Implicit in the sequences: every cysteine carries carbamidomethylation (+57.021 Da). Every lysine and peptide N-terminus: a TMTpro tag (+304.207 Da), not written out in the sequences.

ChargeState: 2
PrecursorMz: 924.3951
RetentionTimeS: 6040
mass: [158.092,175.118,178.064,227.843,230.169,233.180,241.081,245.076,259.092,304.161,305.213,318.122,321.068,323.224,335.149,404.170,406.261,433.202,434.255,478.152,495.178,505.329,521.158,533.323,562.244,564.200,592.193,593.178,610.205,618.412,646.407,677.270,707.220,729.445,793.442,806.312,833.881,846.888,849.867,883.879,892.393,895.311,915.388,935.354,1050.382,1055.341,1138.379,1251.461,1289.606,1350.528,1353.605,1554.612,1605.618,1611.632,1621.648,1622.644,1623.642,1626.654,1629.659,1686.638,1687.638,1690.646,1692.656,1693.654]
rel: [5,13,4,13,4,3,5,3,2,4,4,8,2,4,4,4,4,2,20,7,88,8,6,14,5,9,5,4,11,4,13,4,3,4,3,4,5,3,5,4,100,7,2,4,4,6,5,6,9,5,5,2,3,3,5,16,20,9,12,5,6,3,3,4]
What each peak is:
175.118	y1 +R
335.149	y2 +C
495.178	y3 +C
610.205	y4 +N[Deamidated]
895.311	y7 +GNN
1055.341	y8 +C
434.255	b1 +E
533.323	b2 +V
646.407	b3 +L
793.442	b4 +M[Oxidation]
1353.605	b9
158.092	y1-NH3
318.122	y2-NH3
478.152	y3-NH3
592.193	y4-H2O
593.178	y4-NH3
707.220	y5-NH3
1138.379	y9-CH4SO
1251.461	y10-CH4SO
1350.528	y11-CH4SO
729.445	b4-CH4SO
1289.606	b9-CH4SO
406.261	a1
505.329	a2
618.412	a3
892.393	parent-CH4SO^2+
915.388	parent-H2O^2+
321.068	CC internal
305.213	cleaved tag
Putative peptide: EVLM[Oxidation]CGNNN[Deamidated]CCR (99%)
Chemical formula: C64[13C]7H119N21[15N]2O26S4 | Calculated mass: 1846.7755 Da | Cleavages seen: 9 of 11 | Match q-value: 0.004 | Protein: DNA (cytosine-5)-methyltransferase 3A (DNMT3A, Q9Y6K1) | Residues: 545-556 | Taxon: Homo sapiens | Order not fixed by the main ion series: G6-N8

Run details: The origin of the sample is Homo sapiens. Cell pellets lysed in guanidine HCl, reduced, alkylated, LysC/trypsin digested, TMTpro 18-plex labelled and pooled; TiO2 phosphopeptide enrichment with flow-through kept; high-pH reversed-phase fractionation; Orbitrap LC-MS/MS with HCD MS2. Experimental condition: method: TMTpro 18-plex, Orbitrap HCD MS2. Proteins were cut into peptides with trypsin. The spectra were recorded with HCD fragmentation.